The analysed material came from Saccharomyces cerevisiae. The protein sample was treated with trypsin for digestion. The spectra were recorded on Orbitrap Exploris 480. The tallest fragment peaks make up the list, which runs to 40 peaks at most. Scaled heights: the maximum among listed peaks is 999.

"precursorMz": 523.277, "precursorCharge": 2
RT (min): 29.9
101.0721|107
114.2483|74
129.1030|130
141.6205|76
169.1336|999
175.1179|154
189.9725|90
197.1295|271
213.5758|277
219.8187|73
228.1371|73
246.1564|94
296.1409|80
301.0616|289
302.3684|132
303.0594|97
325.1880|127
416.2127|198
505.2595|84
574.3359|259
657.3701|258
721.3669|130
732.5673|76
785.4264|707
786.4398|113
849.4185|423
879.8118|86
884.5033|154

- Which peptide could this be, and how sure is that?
  PVQM[+15.9949]SQLAR - high, 99%

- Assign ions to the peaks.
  [(101.0721, "imm Q"), (169.1336, "a2"), (175.1179, "y1"), (197.1295, "b2"), (246.1564, "y2"), (325.1880, "b3"), (416.2127, "y7-H2O++"), (574.3359, "y5"), (657.3701, "y6-CH4SO"), (721.3669, "y6"), (785.4264, "y7-CH4SO"), (849.4185, "y7")]

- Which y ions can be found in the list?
  y1, y2, y5, y6 and y7.